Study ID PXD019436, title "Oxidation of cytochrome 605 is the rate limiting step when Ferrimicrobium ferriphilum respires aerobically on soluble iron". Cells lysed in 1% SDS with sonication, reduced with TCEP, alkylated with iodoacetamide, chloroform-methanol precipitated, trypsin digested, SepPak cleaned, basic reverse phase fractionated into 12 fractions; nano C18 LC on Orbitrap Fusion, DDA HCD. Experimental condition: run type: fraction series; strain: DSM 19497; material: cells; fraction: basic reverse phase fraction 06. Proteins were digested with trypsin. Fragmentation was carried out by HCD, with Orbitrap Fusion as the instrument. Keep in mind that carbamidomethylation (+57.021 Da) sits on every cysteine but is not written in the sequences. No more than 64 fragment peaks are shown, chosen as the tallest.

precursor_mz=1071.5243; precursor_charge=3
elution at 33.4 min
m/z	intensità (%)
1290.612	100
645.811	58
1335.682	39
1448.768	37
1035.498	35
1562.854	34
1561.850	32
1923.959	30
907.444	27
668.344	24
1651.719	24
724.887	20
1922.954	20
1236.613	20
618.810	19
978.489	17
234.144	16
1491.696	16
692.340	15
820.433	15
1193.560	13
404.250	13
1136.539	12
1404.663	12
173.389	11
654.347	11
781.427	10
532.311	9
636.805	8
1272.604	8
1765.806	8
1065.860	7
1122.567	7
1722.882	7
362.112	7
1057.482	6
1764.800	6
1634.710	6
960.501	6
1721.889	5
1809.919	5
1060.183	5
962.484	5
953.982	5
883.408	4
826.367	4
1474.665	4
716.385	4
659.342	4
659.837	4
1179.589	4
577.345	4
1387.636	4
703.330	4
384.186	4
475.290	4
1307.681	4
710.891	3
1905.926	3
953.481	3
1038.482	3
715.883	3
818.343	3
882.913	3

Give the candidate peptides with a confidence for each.
ALLAAHGWSAGSGGVLICSNPGTGASQCGAGISK
Assignment confidence: secure, 99%
Other possibilities: none found

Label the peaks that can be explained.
{"y2 +SK": 234.144, "y4 +GI": 404.250, "y5 +A": 475.290, "y6 +G": 532.311, "y7 +C": 692.340, "y9 +SQ": 907.444, "y11 +GA": 1035.498, "y12 +T": 1136.539, "y13 +G": 1193.560, "y14 +P": 1290.612, "y14 2+": 645.811, "y15 +N": 1404.663, "y16 +S": 1491.696, "y17 +C": 1651.719, "y17 2+": 826.367, "y18 +I": 1764.800, "y18 2+": 882.913, "b6": 577.345, "b12": 1122.567, "b13 +G": 1179.589, "b14 +G": 1236.613, "b14 2+": 618.810, "b15 +V": 1335.682, "b15 2+": 668.344, "b16 +L": 1448.768, "b16 2+": 724.887, "b17 +I": 1561.850, "b17 2+": 781.427, "b18 +C": 1721.889, "b20 +SN": 1922.954, "y14-H2O": 1272.604, "y14-H2O 2+": 636.805, "y15-NH3": 1387.636, "y16-NH3": 1474.665, "y17-NH3": 1634.710, "b10-H2O": 960.501, "b15-H2O 2+": 659.342, "b16-H2O 2+": 715.883, "b20-NH3": 1905.926, "b20-NH3 2+": 953.481, "a15": 1307.681, "precursor-NH3 3+": 1065.860, "internal CSN": 362.112, "internal PGTGA": 384.186, "b16-H2O 2+ 13C": 716.385, "y18 2+ 13C": 883.408, "b20-NH3 2+ 13C": 953.982, "b17 13C": 1562.854, "b18 13C": 1722.882, "y18 13C": 1765.806, "b20 13C": 1923.959}

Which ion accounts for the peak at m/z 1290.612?
The ion at m/z 1290.612 is y14, corresponding to the last 14 residues (PGTGASQCGAGISK), charge 1+.